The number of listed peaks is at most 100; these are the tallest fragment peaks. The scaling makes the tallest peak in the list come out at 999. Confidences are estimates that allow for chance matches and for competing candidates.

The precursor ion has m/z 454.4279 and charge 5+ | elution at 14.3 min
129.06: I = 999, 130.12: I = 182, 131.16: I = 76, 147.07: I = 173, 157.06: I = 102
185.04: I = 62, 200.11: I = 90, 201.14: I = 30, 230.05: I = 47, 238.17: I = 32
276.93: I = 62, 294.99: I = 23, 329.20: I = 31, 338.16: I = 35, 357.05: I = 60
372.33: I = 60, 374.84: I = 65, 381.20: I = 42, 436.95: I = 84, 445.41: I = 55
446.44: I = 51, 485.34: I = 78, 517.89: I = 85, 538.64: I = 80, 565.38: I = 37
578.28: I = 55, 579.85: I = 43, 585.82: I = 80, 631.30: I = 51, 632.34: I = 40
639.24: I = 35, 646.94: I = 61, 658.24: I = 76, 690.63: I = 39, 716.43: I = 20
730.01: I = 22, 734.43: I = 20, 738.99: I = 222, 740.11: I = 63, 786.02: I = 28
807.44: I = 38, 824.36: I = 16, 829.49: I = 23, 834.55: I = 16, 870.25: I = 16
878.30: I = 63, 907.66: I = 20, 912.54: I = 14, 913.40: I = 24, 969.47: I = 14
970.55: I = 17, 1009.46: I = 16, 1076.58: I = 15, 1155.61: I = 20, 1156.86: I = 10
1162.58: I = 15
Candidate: AKPSAAEHPSHGEGPARSEGPAK, 99%
Theoretical neutral mass: 2267.1043 Da | Mass error: -0.5 ppm | Intensity explained: 50% | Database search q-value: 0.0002
Assignments: {"129.06": "y1-H2O+", "147.07": "y1+", "200.11": "b2+", "372.33": "y4+", "445.41": "b9++", "578.28": "y12++", "585.82": "b12++", "646.94": "y13++", "738.99": "y15++", "807.44": "y16++", "907.66": "y18++", "912.54": "y9+", "969.47": "y10+", "1155.61": "y12+"}

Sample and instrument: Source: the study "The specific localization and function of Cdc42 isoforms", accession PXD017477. Organism of origin: Homo sapiens. The sample: strain: HEK; material: cell lysate; extract: GFP-Trap immunoprecipitation, on-bead trypsin/LysC digest; time: 2 days after transfection. The digesting enzyme was trypsin. Spectra were recorded on Orbitrap Fusion using HCD fragmentation. The fragment scans are low resolution (about ±0.5 m/z).